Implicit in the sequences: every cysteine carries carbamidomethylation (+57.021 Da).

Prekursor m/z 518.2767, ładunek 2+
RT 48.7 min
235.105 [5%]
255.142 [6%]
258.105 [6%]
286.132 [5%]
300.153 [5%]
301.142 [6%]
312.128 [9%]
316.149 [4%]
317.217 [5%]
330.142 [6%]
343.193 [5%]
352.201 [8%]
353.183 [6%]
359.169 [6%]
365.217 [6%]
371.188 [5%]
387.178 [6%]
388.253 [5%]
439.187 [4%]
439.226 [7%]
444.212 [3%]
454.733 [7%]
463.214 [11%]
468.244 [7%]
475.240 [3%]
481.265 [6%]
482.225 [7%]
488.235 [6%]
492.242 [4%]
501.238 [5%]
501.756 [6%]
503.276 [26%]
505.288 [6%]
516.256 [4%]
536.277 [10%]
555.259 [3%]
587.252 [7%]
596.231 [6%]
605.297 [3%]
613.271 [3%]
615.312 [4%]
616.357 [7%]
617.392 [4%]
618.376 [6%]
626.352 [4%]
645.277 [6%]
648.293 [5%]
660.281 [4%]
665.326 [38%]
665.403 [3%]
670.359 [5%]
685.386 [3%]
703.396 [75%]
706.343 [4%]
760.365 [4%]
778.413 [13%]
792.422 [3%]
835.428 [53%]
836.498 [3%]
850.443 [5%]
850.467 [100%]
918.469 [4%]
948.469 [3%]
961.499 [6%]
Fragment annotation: 235.105 = int(FS), 300.153 = int(LDA), 316.149 = int(SLD), 317.217 = y3, 343.193 = y7-H2O++, 352.201 = y7++, 388.253 = y4, 463.214 = int(FSLD), 503.276 = y5, 616.357 = y6, 648.293 = b6, 685.386 = y7-H2O, 703.396 = y7, 850.467 = y8, 961.499 = y9-NH3
Likeliest peptide: GQFSLDAVAK [confident, 99%]
PTMs: none
Elemental formula: C46H74N12O15
Precursor error: -0.8 ppm
Share of listed intensity explained: 44%
Backbone bonds with an ion: 6 of 9
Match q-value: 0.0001
Protein: Glutamyl-tRNA reductase 1 (hemA1, A5FLE3)
Protein positions: 28-37
Observed mass: 1034.539 Da
Residues the ladder does not order: G1-Q2, V8-K10
Apparently also in the isolation window: AEGIEFDVR (2+), giving 258.105 = b3, 371.188 = b4, 536.277 = y4, 665.326 = y5, 835.428 = y7

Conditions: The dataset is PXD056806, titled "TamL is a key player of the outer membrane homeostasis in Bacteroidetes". Taxonomy: Flavobacterium johnsoniae. Recorded for this sample: medium: CYE medium. Proteins were cut into peptides with trypsin. Instrument of acquisition: timsTOF Pro.